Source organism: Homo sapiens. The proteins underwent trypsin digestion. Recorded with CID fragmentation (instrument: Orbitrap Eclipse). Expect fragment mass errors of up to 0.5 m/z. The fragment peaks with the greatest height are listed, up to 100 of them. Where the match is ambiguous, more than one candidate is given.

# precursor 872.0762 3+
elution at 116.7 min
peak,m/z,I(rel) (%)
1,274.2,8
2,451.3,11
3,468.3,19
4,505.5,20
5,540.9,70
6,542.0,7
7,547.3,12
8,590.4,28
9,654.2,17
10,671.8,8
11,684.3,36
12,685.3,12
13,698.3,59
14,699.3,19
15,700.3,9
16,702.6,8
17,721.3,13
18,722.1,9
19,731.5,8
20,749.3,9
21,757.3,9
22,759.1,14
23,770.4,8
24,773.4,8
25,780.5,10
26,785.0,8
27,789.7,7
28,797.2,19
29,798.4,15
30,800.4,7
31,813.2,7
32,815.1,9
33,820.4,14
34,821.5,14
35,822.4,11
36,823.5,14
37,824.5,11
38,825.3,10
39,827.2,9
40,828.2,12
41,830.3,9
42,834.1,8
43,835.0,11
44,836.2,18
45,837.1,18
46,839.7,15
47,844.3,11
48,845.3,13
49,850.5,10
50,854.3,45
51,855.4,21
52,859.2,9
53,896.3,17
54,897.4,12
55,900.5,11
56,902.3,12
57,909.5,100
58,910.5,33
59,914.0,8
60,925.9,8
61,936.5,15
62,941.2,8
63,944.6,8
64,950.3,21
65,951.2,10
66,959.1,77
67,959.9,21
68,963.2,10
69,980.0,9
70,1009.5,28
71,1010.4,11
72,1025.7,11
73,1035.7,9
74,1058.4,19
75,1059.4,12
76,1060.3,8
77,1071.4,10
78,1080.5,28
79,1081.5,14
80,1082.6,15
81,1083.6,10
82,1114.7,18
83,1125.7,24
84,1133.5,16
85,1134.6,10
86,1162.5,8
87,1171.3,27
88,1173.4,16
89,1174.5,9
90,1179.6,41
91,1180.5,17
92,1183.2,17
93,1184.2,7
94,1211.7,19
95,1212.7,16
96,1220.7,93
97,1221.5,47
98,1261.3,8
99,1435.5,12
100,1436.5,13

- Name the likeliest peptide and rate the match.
  (tmtpro)-YSEPDLAVDFDNFVC(triox)C(cam)LVR, probable

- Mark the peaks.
  547.3 = y4; 698.3 = y5; 797.2 = y6; 1058.4 = y8; 1173.4 = y9; 1435.5 = y11; 468.3 = b1; 684.3 = b3; 896.3 = b5; 1009.5 = b6; 1080.5 = b7; 540.9 = b7++; 1179.6 = b8; 721.3 = b10++; 836.2 = b12++; 909.5 = b13++; 959.1 = b14++; 1114.7 = b16++; 1171.3 = b17++; 1220.7 = b18++; 1211.7 = b18-H2O++; 274.2 = y2 or y4++; 685.3 = b3 iso1; 699.3 = y5 iso1; 897.4 = b5 iso1; 1010.4 = b6 iso1; 1059.4 = y8 iso1; 1081.5 = b7 iso1; 1174.5 = y9 iso1; 1180.5 = b8 iso1; 1436.5 = y11 iso1